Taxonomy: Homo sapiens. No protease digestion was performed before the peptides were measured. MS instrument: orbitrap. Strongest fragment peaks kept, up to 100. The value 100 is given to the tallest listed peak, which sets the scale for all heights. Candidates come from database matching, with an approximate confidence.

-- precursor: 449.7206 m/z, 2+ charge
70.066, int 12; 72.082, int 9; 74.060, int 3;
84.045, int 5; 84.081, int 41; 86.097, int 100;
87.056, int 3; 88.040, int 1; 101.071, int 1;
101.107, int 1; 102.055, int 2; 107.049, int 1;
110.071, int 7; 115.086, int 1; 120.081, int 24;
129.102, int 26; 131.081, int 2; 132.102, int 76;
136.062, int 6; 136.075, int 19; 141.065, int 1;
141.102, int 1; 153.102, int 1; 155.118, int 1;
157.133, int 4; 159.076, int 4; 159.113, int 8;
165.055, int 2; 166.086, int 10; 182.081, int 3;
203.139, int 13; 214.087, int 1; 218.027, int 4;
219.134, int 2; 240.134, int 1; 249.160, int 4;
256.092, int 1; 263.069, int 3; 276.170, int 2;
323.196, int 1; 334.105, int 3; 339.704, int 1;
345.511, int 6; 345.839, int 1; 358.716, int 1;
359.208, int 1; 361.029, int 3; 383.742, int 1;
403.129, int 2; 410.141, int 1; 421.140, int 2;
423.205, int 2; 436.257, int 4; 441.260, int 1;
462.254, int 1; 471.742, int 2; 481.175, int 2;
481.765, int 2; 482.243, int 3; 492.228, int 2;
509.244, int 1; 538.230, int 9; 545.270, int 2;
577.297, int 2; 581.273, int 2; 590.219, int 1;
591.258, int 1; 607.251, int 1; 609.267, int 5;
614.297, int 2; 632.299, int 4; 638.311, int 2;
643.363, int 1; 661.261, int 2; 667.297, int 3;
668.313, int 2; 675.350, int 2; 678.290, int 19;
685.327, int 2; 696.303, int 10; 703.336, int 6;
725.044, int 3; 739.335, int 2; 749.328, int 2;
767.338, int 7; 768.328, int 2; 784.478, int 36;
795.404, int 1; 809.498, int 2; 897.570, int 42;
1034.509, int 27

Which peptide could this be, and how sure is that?
KFM(+15.99)DASAL
Match confidence: firm

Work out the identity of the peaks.
immonium K-NH3 at 84.081, immonium L/I at 86.097, immonium D at 88.040, a1 at 101.107, immonium F at 120.081, int AS-CO at 131.081, y1 at 132.102, int AS-H2O at 141.065, int AS at 159.076, y2 at 203.139, int M(+15.99)D at 263.069, b2 at 276.170, int M(+15.99)DA at 334.105, b3-CH4SO at 359.208, int FM(+15.99)D at 410.141, int M(+15.99)DAS at 421.140, b3 at 423.205, int FM(+15.99)DA at 481.175, b4 at 538.230, b5-CH4SO at 545.270, a5 at 581.273, b5-H2O at 591.258, b5 at 609.267, b6-CH4SO at 632.299, b6-H2O at 678.290, b6 at 696.303, b7-CH4SO at 703.336, b7-H2O at 749.328, b7 at 767.338

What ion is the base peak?
Ion: immonium L/I. m/z: 86.097. Corresponds to the immonium ion of leucine or isoleucine.

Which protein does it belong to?
Cyclin-dependent kinase 2 (CDK2, P24941), residues 89 to 96.

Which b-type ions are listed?
b2, b3, b4, b5, b6 and b7.

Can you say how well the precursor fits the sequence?
The theoretical m/z is 449.7206, which gives an error of 0.0 ppm.